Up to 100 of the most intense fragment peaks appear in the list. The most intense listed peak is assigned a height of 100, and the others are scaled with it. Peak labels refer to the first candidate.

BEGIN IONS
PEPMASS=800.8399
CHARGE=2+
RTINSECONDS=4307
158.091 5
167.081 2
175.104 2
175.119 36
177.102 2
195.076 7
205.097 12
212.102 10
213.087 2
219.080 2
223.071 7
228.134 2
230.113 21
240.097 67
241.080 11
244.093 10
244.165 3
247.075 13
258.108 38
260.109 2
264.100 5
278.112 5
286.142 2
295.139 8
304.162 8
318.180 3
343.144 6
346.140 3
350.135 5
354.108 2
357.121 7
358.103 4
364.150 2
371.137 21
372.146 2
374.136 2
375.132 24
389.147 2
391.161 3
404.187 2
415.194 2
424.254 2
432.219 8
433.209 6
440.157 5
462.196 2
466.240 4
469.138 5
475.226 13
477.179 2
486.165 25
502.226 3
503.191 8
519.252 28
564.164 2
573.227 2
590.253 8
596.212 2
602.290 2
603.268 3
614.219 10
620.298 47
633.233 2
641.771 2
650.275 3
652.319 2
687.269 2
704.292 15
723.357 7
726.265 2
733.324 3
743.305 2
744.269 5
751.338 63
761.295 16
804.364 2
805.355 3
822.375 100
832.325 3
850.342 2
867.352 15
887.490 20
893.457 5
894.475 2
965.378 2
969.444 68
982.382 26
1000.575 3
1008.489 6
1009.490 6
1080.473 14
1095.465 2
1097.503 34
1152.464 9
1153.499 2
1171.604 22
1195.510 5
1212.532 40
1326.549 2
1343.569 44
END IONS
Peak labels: y1 175.119; y2 304.162; y3 432.219; y4 519.252; y5 620.298; y6 751.338; y7 822.375; y8 969.444; y9 1097.503; y10 1212.532; y11 1343.569; b2 258.108; b3 389.147; b7 850.342; y1-NH3 158.091; y3-NH3 415.194; y4-NH3 502.226; y5-H2O 602.290; y5-NH3 603.268; y6-H2O 733.324; y7-H2O 804.364; y7-NH3 805.355; y9-NH3 1080.473; y10-NH3 1195.510; y11-NH3 1326.549; b2-H2O 240.097; b2-NH3 241.080; b3-H2O 371.137; b4-H2O 486.165; b5-H2O 614.219; b6-H2O 761.295; b7-H2O 832.325; a2 230.113; internal MD-CO 219.080; internal DQ 244.093; internal MD 247.075; internal QMD 375.132; internal DQF 391.161; internal DQFA 462.196; internal QMDQ 503.191
Leading candidate: EQMDQFAMTSQER [confident]
PTMs: none | Molecular formula: C64H101N19O25S2 | Calculated monoisotopic mass: 1599.6657 Da | Error: -0.3 ppm | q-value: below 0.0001 | Protein: Beta-ketothiolase (bktB, Q5LWU3) | Residues: 173-185 | Order not shown by the fragments: E1-Q2

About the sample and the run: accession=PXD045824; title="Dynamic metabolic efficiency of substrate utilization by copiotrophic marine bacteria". Organisms in this study: Alteromonas macleodii and Ruegeria pomeroyi DSS-3. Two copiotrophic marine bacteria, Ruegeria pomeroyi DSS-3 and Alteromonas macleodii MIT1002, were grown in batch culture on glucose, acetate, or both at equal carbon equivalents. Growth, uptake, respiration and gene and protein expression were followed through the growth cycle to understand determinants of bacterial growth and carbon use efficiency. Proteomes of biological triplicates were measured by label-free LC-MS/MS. Recorded for this sample: strain: DSS-3; material: cells; medium: acetate. The proteins underwent trypsin digestion. Analysis was carried out on Orbitrap Fusion.